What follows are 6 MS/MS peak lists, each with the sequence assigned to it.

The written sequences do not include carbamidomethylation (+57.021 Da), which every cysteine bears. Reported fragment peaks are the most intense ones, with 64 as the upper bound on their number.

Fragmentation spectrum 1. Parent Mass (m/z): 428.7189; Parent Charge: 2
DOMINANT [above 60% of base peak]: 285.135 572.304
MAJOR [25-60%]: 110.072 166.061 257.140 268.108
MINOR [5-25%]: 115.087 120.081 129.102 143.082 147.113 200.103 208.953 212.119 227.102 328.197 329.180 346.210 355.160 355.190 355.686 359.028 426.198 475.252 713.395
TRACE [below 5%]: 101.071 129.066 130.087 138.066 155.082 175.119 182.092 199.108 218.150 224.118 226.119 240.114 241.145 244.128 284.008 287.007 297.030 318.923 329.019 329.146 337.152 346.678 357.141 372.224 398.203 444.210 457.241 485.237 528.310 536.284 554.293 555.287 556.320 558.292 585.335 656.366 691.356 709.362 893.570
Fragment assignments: imm. Q 101.071, imm. H 110.072, imm. F 120.081, y1-H2O 129.102, y1-NH3 130.087, y1 147.113, internal PE-CO 199.108, internal QA 200.103, y2 218.150, internal PE 227.102, a2 257.140, b2 285.135, y3-H2O 328.197, internal EQA 329.146, y3-NH3 329.180, internal PEQ-H2O 337.152, y3 346.210, internal PEQ 355.160, internal PEQA 426.198, y4-H2O 457.241, y4 475.252, y5-H2O 554.293, y5 572.304, y6-H2O 691.356, y6 709.362
Top candidate: FHPEQAK (0.99)

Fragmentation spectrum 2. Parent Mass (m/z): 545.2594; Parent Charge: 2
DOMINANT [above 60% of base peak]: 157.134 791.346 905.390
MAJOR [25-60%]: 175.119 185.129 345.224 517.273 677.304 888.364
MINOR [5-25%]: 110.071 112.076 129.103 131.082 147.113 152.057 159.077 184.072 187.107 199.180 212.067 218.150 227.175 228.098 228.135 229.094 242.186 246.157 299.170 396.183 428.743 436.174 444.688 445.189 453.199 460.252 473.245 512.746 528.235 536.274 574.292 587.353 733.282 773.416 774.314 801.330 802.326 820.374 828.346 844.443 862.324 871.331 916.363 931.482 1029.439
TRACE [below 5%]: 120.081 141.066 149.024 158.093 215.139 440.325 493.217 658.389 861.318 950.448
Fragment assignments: a2 157.134, y1-NH3 158.093, y1 175.119, b2 185.129, internal LN 228.135, internal NN 229.094, y2 246.157, b3 299.170, y3 345.224, y8-NH3++ 444.688, y8++ 453.199, y4 460.252, y5 517.273, y6 677.304, y7-NH3 774.314, y7 791.346, y8-NH3 888.364, y8 905.390
Top candidate: ALNNCGDVAR (0.99)

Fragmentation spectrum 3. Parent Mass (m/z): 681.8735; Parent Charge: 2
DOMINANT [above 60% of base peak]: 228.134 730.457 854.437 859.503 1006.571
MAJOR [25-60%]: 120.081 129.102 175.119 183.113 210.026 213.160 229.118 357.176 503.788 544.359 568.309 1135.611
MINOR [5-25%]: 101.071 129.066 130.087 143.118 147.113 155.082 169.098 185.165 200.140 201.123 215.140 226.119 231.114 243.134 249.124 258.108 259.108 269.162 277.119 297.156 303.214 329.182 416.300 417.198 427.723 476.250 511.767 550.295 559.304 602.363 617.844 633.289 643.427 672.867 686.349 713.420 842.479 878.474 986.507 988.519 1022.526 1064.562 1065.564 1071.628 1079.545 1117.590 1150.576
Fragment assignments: a2 101.071, imm. F 120.081, b2 129.066, y1-H2O 129.102, y1-NH3 130.087, y1 147.113, a3 200.140, internal VE-CO 201.123, b3 228.134, internal VE 229.118, internal EF-CO 249.124, internal EF-H2O 259.108, internal EF 277.119, y2 303.214, a4 329.182, b4 357.176, y3 416.300, y8++ 503.788, y4 544.359, y9-H2O++ 559.304, y9++ 568.309, y10++ 617.844, b6 633.289, y5 643.427, prec-H2O++ 672.867, y6 730.457, y7-NH3 842.479, y7 859.503, y8 1006.571, y9 1135.611
Top candidate: GAVEFESVQLRK (0.99)

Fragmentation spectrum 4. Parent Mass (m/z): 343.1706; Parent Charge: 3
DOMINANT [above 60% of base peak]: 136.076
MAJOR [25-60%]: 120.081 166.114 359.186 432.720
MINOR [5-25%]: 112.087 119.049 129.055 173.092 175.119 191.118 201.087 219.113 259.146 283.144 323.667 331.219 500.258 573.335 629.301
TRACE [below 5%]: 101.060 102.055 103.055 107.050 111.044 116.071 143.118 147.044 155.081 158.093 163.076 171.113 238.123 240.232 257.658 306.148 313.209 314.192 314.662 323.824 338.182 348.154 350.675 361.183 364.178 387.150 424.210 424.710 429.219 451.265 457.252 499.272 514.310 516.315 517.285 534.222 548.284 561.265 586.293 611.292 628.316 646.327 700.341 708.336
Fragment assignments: imm. E 102.055, imm. R-NH3 112.087, imm. F 120.081, imm. Y 136.076, y1-NH3 158.093, y2++ 166.114, internal AE-CO 173.092, y1 175.119, internal FA-CO 191.118, internal AE 201.087, internal FA 219.113, y4++ 259.146, a2 283.144, y2-H2O 313.209, y2-NH3 314.192, y5-H2O++ 314.662, y5++ 323.667, y2 331.219, internal FAE 348.154, y6-NH3++ 350.675, y6++ 359.186, internal AEAD 387.150, y7-NH3++ 424.210, y7-NH3++ isotope 424.710, y3-NH3 429.219, y7++ 432.720, y4-H2O 499.272, y4-NH3 500.258, y4 517.285, y5-H2O 628.316, y5-NH3 629.301, y5 646.327, y6-NH3 700.341
Top candidate: YFAEADRR (0.99)

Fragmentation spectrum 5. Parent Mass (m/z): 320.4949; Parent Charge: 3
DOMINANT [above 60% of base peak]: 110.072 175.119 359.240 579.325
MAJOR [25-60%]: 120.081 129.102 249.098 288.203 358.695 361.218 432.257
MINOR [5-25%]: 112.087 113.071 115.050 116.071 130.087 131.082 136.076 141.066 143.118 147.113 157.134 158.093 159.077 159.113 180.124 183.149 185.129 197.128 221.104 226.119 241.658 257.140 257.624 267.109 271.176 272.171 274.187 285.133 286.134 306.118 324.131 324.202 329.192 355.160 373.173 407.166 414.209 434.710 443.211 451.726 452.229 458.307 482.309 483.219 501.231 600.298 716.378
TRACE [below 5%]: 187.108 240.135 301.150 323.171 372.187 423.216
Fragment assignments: imm. H 110.072, imm. R-NH3 112.087, b2 115.050, imm. F 120.081, internal AS-CO 131.082, internal AS-H2O 141.066, y1-NH3 158.093, internal AS 159.077, internal SV-CO 159.113, y1 175.119, internal SV 187.108, internal EH-H2O 249.098, internal HF-CO 257.140, internal EH 267.109, y2 274.187, internal HF 285.133, internal GEH-H2O 306.118, internal GEH 324.131, y6++ 358.695, y3 361.218, y7-H2O++ 414.209, y7++ 423.216, y4 432.257, y8-NH3++ 443.211, y8++ 451.726, y8++ isotope 452.229, y5 579.325, y6 716.378
Top candidate: GGEHFASVR (0.99)

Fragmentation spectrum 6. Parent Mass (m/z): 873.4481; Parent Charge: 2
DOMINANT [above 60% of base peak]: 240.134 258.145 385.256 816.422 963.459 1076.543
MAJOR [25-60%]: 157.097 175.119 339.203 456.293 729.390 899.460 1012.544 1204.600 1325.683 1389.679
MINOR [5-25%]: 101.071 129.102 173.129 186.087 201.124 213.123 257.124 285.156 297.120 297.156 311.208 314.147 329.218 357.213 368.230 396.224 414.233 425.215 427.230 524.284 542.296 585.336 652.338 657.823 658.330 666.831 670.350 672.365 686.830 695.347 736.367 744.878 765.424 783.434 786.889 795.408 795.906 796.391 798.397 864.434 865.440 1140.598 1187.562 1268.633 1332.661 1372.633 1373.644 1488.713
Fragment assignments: imm. Q 101.071, a2 129.102, b2 157.097, internal VT-CO 173.129, y1 175.119, internal GQ 186.087, internal VT 201.124, b3-H2O 240.134, internal QQ 257.124, b3 258.145, internal VGQ 285.156, internal GQQ 314.147, a4 329.218, b4-H2O 339.203, b4 357.213, y3-NH3 368.230, y3 385.256, b5-H2O 396.224, b5 414.233, internal GQQL 427.230, y4 456.293, b6-H2O 524.284, b6 542.296, y5 585.336, b7-H2O 652.338, y12-H2O++ 657.823, y12-H2O++ isotope 658.330, y12++ 666.831, b7 670.350, y6 672.365, y13-NH3++ 686.830, y13++ 695.347, y7 729.390, y14-NH3++ 736.367, y14++ 744.878, b8-H2O 765.424, b8 783.434, y15-NH3++ 786.889, y15++ 795.408, y15++ isotope 795.906, y8 816.422, prec-H2O++ 864.434, y9-CH4SO 899.460, y9 963.459, y10-CH4SO 1012.544, y10 1076.543, y11-CH4SO 1140.598, y11-NH3 1187.562, y11 1204.600, y13-CH4SO 1325.683, y12 1332.661, y13 1389.679
Top candidate: GVTVGQQLM(ox)SGSEAPIR (0.99)

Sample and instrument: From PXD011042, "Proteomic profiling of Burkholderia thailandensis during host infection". Organisms in this study: Homo sapiens and Burkholderia thailandensis. The study applies BONCAT labelling (azidonorleucine incorporated through an engineered methionyl-tRNA synthetase, then biotin click chemistry and streptavidin enrichment) to Burkholderia thailandensis. It profiles the bacterial proteome during infection of A549 human lung epithelial cells and compares it with bacterial monoculture in LB. Input lysates and enriched eluates were analysed, with three biological replicates per condition for the quantitative comparison. Protein cleavage by trypsin. Data were collected on Q Exactive.